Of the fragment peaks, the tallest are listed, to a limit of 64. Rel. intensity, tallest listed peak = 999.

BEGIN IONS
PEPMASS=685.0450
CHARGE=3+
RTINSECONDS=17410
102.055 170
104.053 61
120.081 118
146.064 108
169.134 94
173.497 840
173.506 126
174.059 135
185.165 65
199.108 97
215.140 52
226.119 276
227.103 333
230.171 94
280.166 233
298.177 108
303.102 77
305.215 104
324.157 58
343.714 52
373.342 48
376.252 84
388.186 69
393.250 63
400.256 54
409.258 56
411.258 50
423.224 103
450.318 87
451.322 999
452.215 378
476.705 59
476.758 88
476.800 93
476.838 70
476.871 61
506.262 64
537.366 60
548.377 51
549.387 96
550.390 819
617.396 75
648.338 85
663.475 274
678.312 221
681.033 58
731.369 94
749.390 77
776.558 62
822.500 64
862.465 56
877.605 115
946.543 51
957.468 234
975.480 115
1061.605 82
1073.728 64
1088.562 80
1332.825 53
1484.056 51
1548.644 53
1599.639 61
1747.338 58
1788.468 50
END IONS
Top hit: [Acetyl]-MEPEPQPEPVTLLVK[TMTpro] 99%
Modified residues: acetylation on the N-terminus and a TMTpro tag on K15
Formula: C87[13C]7H154N18[15N]2O28S
Mass error: -0.3 ppm
Intensity explained: 49%
Bonds covered: 8 of 14
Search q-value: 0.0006
Species: Mus musculus
Precursor neutral mass: 2052.113 Da
Residues whose order the peaks leave open: P3-E8, P9-V10
Peak annotations: y1 451.32 | y2 550.39 | y3 663.48 | y4 776.56 | y5 877.61 | y7 1073.73 | y7²⁺ 537.37 | b1 174.06 | b2 303.10 | a1 146.06 | internal PVT-H2O 280.17 | internal PVT 298.18 | internal PEP 324.16 | internal PVTL 411.26 | internal PEPV 423.22 | internal PEPQ 452.22 | internal PQPEPV 648.34 | internal PEPQPE 678.31 | imm E 102.06 | imm M 104.05 | intact tag 305.22

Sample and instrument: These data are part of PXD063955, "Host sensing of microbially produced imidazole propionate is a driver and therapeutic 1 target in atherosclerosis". The sample was taken from Mus musculus. Proteolysis was carried out with trypsin. Precursors were fragmented using HCD; instrument: Orbitrap Fusion.